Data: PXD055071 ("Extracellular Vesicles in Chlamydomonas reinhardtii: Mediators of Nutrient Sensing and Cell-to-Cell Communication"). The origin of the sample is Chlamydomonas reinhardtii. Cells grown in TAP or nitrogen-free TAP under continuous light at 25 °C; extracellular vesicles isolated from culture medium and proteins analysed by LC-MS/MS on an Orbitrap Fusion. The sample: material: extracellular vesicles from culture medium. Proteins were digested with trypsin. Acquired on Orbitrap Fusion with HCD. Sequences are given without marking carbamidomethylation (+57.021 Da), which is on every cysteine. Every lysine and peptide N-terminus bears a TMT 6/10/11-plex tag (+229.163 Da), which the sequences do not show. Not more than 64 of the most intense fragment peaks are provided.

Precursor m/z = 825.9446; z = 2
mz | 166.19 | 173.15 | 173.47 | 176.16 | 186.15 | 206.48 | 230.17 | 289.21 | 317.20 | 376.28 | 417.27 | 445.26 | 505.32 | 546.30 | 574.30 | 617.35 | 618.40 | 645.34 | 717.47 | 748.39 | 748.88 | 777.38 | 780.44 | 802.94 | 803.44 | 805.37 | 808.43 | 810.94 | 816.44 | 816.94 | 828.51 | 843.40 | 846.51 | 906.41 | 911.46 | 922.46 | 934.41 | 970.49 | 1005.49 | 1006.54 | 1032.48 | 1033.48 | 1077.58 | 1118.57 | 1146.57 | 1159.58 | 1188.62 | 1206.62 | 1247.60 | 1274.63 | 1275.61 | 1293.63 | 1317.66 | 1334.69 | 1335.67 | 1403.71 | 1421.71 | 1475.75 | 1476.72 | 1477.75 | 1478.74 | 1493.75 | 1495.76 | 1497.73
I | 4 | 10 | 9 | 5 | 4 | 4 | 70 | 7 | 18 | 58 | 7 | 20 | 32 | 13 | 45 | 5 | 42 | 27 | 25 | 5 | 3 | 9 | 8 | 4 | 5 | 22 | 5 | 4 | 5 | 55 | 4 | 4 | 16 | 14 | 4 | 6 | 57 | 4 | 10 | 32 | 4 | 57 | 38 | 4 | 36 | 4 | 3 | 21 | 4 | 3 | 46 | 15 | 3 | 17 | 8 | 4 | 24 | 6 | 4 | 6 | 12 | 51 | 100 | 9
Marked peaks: {"376.28": "y1", "505.32": "y2", "618.40": "y3", "717.47": "y4", "846.51": "y5", "1006.54": "y6", "1077.58": "y7", "1206.62": "y8", "1334.69": "y9", "317.20": "b1", "445.26": "b2", "574.30": "b3", "645.34": "b4", "805.37": "b5", "934.41": "b6", "1033.48": "b7", "1146.57": "b8", "1275.61": "b9", "828.51": "y5-H2O", "1188.62": "y8-H2O", "1317.66": "y9-NH3", "289.21": "a1", "417.27": "a2", "546.30": "a3", "777.38": "a5", "906.41": "a6", "1005.49": "a7", "1118.57": "a8", "816.94": "precursor-H2O 2+", "230.17": "cleaved tag"}
First choice: SQEACEVLEK (0.99)
Calculated monoisotopic mass: 1649.8700 Da | Mass error: +2.8 ppm | Intensity explained: 70% | Cleavages seen: 9 of 9 | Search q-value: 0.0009 | Organism: Chlamydomonas reinhardtii | Neutral mass: 1649.875 Da | Order not shown by the fragments: none